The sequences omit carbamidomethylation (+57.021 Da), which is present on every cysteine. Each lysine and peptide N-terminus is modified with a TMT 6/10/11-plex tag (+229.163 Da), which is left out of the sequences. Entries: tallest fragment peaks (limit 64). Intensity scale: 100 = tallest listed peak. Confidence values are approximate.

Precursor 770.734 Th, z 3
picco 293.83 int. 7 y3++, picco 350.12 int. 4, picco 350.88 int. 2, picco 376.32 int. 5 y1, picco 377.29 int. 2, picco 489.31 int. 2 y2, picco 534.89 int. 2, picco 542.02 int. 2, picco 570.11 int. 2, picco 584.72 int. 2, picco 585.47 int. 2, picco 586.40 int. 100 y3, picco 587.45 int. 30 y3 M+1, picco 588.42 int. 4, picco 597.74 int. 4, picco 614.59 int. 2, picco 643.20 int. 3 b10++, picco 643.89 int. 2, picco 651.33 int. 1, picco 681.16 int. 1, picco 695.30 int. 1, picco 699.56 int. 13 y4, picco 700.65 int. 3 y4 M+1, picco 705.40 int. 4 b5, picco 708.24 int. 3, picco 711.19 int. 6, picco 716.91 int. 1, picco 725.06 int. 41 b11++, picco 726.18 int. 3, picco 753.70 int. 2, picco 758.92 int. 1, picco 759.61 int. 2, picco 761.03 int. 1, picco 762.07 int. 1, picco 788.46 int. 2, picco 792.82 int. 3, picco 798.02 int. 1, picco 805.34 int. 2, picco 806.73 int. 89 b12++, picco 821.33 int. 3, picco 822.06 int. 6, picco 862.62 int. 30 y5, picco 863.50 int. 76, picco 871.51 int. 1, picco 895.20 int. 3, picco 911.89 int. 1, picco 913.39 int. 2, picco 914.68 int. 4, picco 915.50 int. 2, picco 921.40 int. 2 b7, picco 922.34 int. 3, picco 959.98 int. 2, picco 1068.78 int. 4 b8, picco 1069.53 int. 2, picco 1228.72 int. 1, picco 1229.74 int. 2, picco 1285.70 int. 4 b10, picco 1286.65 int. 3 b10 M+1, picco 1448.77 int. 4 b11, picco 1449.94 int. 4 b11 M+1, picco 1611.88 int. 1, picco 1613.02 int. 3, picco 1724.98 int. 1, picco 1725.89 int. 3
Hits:
* FGGDVTDFCGYYLPIK	very strong
Chemical formula: C103[13C]8H162N20[15N]2O29S
Intensity explained: 66%
Cleavages seen: 9 of 15

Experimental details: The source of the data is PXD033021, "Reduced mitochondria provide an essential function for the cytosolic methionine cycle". Organism(s): Paratrimastix pyriformis. Experimental condition: material: cells; tmt channels: differential centrifugation subcellular fractions (LOPIT). Protein digestion was performed with trypsin. Run on Orbitrap Fusion, fragmented with CID. Fragments were measured at unit resolution, so match them within 0.5 m/z.